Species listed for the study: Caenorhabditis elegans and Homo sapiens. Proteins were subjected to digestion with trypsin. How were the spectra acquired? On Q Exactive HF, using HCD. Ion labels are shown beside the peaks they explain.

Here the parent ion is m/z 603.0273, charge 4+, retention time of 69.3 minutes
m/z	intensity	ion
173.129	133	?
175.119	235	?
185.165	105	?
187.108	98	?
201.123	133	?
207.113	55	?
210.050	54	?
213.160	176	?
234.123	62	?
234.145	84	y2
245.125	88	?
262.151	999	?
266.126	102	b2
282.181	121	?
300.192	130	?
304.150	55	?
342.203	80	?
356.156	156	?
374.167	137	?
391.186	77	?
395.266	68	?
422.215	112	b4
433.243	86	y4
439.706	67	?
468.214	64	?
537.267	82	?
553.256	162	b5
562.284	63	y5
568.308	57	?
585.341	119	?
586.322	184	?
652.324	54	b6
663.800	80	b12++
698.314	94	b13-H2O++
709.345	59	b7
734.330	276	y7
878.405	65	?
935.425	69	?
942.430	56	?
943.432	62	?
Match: HQGVMVGMGQK(cm)DSYVGDEAQSK
Match probability: 35%
Observed mass: 2408.080 Da